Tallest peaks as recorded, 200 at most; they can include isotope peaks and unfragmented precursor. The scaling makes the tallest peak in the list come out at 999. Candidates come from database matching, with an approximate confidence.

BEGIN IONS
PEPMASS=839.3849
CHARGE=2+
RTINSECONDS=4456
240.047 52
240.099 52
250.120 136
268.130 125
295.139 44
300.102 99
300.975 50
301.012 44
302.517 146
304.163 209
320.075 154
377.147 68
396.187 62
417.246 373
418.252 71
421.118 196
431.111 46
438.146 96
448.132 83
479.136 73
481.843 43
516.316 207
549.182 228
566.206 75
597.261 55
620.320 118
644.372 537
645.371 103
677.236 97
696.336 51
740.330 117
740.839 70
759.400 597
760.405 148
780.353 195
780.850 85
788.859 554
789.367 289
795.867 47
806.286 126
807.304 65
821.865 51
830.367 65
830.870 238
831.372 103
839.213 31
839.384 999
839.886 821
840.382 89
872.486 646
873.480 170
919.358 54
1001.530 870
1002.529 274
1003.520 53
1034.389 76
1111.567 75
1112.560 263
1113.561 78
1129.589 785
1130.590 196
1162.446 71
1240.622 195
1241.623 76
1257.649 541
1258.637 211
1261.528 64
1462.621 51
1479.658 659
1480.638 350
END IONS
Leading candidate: TPC(cys)QQELDQVLER (confidence 0.90)
Modifications: cysteinylation on C3; Monoisotopic mass: 1676.7498 Da; Precursor error: +3.2 ppm; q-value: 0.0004; Organism: Homo sapiens; Order taken from the database: E12-R13
Annotation: 304.163 [y2], 320.075 [int. PC(cys)], 417.246 [y3], 418.252 [y3 iso1], 421.118 [b3], 448.132 [int. PC(cys)Q], 479.136 [int. C(cys)QQ], 516.316 [y4], 549.182 [b4], 620.320 [y10-H2O²⁺], 644.372 [y5], 645.371 [y5 iso1], 677.236 [b5], 740.330 [y11²⁺], 740.839 [y11²⁺ iso1], 759.400 [y6], 760.405 [y6 iso1], 780.353 [y12-NH3²⁺], 780.850 [y12-NH3²⁺ iso1], 788.859 [y12²⁺], 789.367 [y12²⁺ iso1], 806.286 [b6], 830.367 [precursor-H2O²⁺], 830.870 [precursor-NH3²⁺], 831.372 [precursor-NH3²⁺ iso1], 839.384 [precursor²⁺], 839.886 [precursor²⁺ iso1], 840.382 [precursor²⁺ iso2], 872.486 [y7], 919.358 [b7], 1001.530 [y8], 1002.529 [y8 iso1], 1034.389 [b8], 1111.567 [y9-H2O], 1112.560 [y9-NH3], 1113.561 [y9-NH3 iso1], 1129.589 [y9], 1130.590 [y9 iso1], 1162.446 [b9], 1240.622 [y10-NH3], 1241.623 [y10-NH3 iso1], 1257.649 [y10], 1261.528 [b10], 1462.621 [y11-NH3], 1479.658 [y11]

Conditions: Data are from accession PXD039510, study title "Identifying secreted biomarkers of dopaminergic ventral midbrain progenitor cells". The sample was taken from Homo sapiens. Experimental condition: method: label-free LC-MS/MS, Q Exactive HF-X. Digestion protease: trypsin. Fragmentation mode: HCD.